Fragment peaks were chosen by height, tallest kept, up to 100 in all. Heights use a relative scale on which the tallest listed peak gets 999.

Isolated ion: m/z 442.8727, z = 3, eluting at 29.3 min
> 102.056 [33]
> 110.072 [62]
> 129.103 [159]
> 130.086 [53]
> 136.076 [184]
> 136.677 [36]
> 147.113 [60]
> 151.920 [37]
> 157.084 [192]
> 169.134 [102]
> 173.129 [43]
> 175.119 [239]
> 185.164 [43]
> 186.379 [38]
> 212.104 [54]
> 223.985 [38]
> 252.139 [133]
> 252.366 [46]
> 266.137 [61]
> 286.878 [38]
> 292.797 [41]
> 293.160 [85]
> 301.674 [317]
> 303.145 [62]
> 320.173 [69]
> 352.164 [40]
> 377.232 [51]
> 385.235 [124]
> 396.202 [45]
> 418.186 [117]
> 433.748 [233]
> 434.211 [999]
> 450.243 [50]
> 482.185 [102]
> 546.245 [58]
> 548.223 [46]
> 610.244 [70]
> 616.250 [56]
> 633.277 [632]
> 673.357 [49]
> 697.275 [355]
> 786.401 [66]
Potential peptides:
- YRNPVSQC[+57.0215]M[+15.9949]R | 99%
Mods: carbamidomethylation on C8 and oxidation on M9 | Theoretical neutral mass: 1325.5969 Da | Precursor error: -0.5 ppm | Protein: TAR DNA-binding protein 43 (Tardbp, Q921F2) | Location: 43-52 | Organism: Mus musculus | Observed mass: 1325.596 Da | Order not shown by the fragments: Y1-R2, C8-M9
Ion assignments:
immonium Y: 136.076
y_1: 175.119
internal NP: 212.104
b_4²⁺: 266.137
b_2-NH3: 303.145
b_2: 320.173
y_3-CH4SO: 418.186
b_3: 434.211
y_3: 482.185
y_4-CH4SO: 546.245
y_4: 610.244
y_5-CH4SO: 633.277
y_5: 697.275

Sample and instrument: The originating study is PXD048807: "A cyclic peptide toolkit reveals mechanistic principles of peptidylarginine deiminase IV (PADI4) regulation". The sample was obtained from Mus musculus. Recorded for this sample: strain: E14 mouse embryonic stem cells; material: cell lysate; genotype: stable expression of human PADI4; extract: cyclic peptide pull-down. Proteins were proteolysed with trypsin. Mass spectrometer: Q Exactive. Fragmentation method: HCD.